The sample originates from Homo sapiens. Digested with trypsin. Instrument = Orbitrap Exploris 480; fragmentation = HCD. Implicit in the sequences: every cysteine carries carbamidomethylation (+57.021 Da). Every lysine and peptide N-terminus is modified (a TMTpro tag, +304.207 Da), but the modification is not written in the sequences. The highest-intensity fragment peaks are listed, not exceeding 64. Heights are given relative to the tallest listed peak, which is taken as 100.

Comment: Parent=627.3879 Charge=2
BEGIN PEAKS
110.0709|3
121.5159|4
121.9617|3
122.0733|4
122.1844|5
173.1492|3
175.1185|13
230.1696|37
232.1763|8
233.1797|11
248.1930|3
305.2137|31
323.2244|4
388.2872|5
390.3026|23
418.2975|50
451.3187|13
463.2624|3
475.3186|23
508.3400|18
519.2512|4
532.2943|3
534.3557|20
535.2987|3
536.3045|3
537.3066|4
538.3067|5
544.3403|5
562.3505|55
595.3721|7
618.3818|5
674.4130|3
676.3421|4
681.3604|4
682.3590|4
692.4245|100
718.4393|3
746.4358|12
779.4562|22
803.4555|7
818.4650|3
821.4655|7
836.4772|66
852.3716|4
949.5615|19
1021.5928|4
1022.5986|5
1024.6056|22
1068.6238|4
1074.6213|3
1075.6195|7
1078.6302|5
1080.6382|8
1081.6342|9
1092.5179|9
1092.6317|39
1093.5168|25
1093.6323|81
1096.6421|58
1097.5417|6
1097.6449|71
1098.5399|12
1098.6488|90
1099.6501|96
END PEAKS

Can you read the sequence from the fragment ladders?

The precursor at m/z 627.3879, charge 2+, has a neutral mass of 1252.761 Da.

y series, reading in from the C-terminus, initial value water plus a proton (19.018):
y1 451.3187: +432.3009 = K(+304.21)
y2 508.3400: +57.0213 = G
y3 595.3721: +87.0321 = S
y4 692.4245: +97.0524 = P
y5 779.4562: +87.0317 = S
y6 836.4772: +57.0210 = G
From the end of the y ladder to the whole peptide (MH+): 417.29 = L/I with the terminal +304.21

From the N-terminus, the b series, with one proton (1.007) as its origin:
b1 418.2975: +417.2902 = L/I with the terminal +304.21
b2 475.3186: +57.0211 = G
b3 562.3505: +87.0319 = S
b5 746.4358: +184.0853 = a gap that fits P + S (order open)
b6 803.4555: +57.0197 = G
Step from the final b ion to the whole peptide (MH+ - H2O): 432.30 = K(+304.21)

Peptide: LGSPSGK | calculated mass: 1252.764 Da. The ladders do not distinguish L from I.

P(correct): 99%
Fragment annotation: tag ion 305.2137 | a1 390.3026 | b1 418.2975 | y1 451.3187 | b2 475.3186 | y2 508.3400 | a3 534.3557 | b3-H2O 544.3403 | b3 562.3505 | y3 595.3721 | p-H2O++ 618.3818 | y4-H2O 674.4130 | y4 692.4245 | a5 718.4393 | b5 746.4358 | y5 779.4562 | b6 803.4555 | y6-H2O 818.4650 | y6 836.4772